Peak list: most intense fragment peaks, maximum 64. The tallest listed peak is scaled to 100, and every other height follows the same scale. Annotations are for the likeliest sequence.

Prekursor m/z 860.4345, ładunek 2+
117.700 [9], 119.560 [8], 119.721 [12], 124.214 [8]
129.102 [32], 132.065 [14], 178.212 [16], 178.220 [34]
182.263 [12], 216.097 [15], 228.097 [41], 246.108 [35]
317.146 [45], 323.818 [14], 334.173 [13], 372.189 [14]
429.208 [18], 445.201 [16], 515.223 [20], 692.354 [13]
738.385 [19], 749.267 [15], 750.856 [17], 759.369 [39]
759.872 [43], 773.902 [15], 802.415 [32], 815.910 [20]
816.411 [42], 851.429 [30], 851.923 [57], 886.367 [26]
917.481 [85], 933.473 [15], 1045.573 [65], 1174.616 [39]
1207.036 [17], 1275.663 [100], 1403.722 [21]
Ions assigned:
917.481 y9
1045.573 y10
1174.616 y11
1275.663 y12
1403.722 y13
246.108 b3
317.146 b4
445.201 b5
759.369 b15²⁺
815.910 b16²⁺
228.097 b3-H2O
750.856 b15-NH3²⁺
851.429 parent-H2O²⁺
851.923 parent-NH3²⁺
216.097 int QS
372.189 int AAQT
759.872 b15²⁺ isotope
Ranked matches:
* SSAAQTEKGGRTQSQLA: 0.99
Molecular formula: C68H118N24O28
Theoretical neutral mass: 1718.8547 Da
Mass error: -0.2 ppm
Backbone bonds with an ion: 8 of 16
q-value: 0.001
Protein: Glutaryl-CoA dehydrogenase, mitochondrial (GCDH, Q92947)
Organism: Homo sapiens
Order taken from the database: S1-A3, G9-Q15

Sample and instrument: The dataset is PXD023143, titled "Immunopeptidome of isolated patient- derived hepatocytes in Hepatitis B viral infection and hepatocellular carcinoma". Source organism: Homo sapiens. The sample: extract: HLA-I bound peptides (immunoprecipitation). Data were acquired on peptides that had not been treated with a protease. Instrument: Orbitrap Fusion Lumos, HCD.